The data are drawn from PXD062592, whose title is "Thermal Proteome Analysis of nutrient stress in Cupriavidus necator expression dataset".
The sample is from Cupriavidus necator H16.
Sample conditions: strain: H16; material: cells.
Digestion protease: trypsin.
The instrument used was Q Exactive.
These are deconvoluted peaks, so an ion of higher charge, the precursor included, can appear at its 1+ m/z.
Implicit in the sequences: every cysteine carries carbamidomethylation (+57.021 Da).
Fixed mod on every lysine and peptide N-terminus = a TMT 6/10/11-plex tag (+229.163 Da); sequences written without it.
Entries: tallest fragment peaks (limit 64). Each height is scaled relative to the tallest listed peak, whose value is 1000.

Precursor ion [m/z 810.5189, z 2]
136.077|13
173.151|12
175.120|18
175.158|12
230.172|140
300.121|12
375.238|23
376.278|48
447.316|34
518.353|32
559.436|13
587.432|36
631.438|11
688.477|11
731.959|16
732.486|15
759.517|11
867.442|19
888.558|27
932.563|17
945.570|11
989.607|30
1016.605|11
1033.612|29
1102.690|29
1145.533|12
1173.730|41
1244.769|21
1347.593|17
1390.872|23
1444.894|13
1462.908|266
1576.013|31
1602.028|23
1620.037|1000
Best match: KTAETIAAK (prob. 99%)
Mods: only the fixed ones | Molecular formula: C64[13C]12H133N14[15N]3O20 | Monoisotopic mass: 1619.0226 Da | Error: +0.4 ppm | Intensity explained: 74% | Bond coverage: 8 of 8 | Organism: Cupriavidus necator | Observed mass: 1619.023 Da | Order not shown by the fragments: none
Marked peaks: 1620.037 is p, 230.172 is cleaved tag, 376.278 is y1, 1173.730 is b7, 587.432 is b1, 447.316 is y2, 518.353 is y3, 989.607 is b5, 1102.690 is b6, 1033.612 is y8, 888.558 is b4, 1244.769 is b8, 932.563 is y7, 732.486 is y5, 559.436 is a1, 759.517 is b3, 688.477 is b2, 631.438 is y4